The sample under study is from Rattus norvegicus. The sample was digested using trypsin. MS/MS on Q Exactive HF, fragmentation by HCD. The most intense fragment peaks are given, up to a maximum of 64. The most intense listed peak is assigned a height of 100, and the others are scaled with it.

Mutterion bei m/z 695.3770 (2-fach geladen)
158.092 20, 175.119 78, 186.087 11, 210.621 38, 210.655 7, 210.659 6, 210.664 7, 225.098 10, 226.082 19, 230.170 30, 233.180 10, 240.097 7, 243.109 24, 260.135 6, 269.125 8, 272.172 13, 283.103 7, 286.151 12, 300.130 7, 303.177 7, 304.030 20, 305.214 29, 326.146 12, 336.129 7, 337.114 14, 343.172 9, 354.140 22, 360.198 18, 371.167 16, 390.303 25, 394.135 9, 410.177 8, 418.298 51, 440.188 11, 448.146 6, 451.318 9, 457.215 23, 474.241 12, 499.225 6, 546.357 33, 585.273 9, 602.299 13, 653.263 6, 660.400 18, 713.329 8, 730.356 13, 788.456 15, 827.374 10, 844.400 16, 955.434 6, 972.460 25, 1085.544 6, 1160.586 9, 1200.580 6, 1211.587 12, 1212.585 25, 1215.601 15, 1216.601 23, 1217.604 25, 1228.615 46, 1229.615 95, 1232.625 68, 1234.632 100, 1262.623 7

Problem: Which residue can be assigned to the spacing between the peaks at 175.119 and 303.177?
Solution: It works out to 128.058, which fits glutamine (Q) (residue mass 128.059).

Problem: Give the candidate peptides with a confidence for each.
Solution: [TMTpro]-LQNQQNGQR
Confidence in the match: 99%

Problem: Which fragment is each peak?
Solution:
175.119 y1
418.298 b1
546.357 b2
305.214 tag ion
390.303 a1
972.460 y8
457.215 y4-NH3
158.092 y1-NH3
660.400 b3
360.198 y3
371.167 internal QNQ
844.400 y7
788.456 b4
730.356 y6
602.299 y5
474.241 y4
286.151 y2-NH3
827.374 y7-NH3
585.273 y5-NH3
343.172 y3-NH3
713.329 y6-NH3
300.130 internal QNG
303.177 y2
499.225 internal QNQQ
955.434 y8-NH3

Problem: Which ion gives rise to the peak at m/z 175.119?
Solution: What appears at m/z 175.119 is y1, namely the last residue (R), charge 1+.